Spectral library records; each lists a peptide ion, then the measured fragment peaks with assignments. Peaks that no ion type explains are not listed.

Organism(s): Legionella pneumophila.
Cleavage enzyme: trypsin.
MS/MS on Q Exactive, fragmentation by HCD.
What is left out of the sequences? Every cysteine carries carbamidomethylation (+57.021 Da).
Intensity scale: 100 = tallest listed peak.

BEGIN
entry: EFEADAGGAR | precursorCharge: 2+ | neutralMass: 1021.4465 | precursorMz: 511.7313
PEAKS
102.055   49 "a1"
120.081   31 "immonium F"
158.092   5 "y1-NH3"
159.076   3 "AD-CO internal"
173.092   4 "EA-CO internal"
175.119   16 "y1"
183.076   7 "EA-H2O internal"
187.071   5 "AD internal"
201.087   9 "EA internal"
229.129   3 "y2-NH3"
246.156   4 "y2"
249.123   74 "a2"
259.108   49 "b2-H2O"
277.118   18 "b2"
286.151   3 "y3-NH3"
298.103   14 "EAD-H2O internal"
303.177   12 "y3"
316.114   5 "EAD internal"
342.190   4 "y4-H2O"
343.172   5 "y4-NH3"
360.199   55 "y4"
388.150   34 "b3-H2O"
406.161   4 "b3"
414.209   3 "y5-NH3"
431.236   100 "y5"
459.187   7 "b4-H2O"
529.237   2 "y6-NH3"
546.263   91 "y6"
574.214   3 "b5-H2O"
599.289   4 "y7-H2O"
617.300   88 "y7"
728.332   18 "y8-H2O"
746.343   74 "y8"
893.413   2 "y9"
END
ID confidence: very strong

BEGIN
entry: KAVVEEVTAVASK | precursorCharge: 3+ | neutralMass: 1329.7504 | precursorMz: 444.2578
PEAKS
102.055   35 "immonium E"
129.102   30 "y1-H2O"
130.086   7 "y1-NH3"
143.118   12 "AV-CO internal"
145.097   15 "TA-CO internal"
147.113   16 "y1"
171.113   12 "AV internal"
171.149   3 "VV-CO internal"
173.092   18 "TA internal"
173.128   8 "VT-CO internal"
183.113   9 "b2-NH3"
199.144   3 "VV internal"
200.139   4 "b2"
201.123   10 "VT internal"
216.134   8 "y2-H2O"
229.118   6 "VE internal"
234.145   38 "y2"
241.082   5 "EE-H2O internal"
242.150   5 "AVA internal"
254.150   3 "VTA-H2O internal"
258.144   5 "VAS internal"
259.092   4 "EE internal"
272.160   13 "VTA internal"
281.197   6 "b3-H2O"
287.171   5 "y3-H2O"
288.671   5 "y6++"
299.207   13 "b3"
305.182   45 "y3"
328.187   3 "VVE internal"
329.181   4 "AVAS internal"
343.197   7 "TAVA internal"
358.161   7 "VEE internal"
370.281   3 "a4"
398.276   28 "b4"
399.223   2 "AVVE internal"
404.250   48 "y4"
428.742   3 "b8++"
457.229   5 "VVEE internal"
475.287   49 "y5"
499.324   3 "a5"
509.308   5 "b5-H2O"
527.319   28 "b5"
558.324   4 "y6-H2O"
576.335   100 "y6"
628.366   7 "a6"
638.351   11 "b6-H2O"
656.361   82 "b6"
675.403   14 "y7"
727.434   3 "a7"
737.419   3 "b7-H2O"
755.430   17 "b7"
786.438   3 "y8-H2O"
804.447   4 "y8"
838.468   4 "b8-H2O"
915.477   3 "y9-H2O"
END
ID confidence: very strong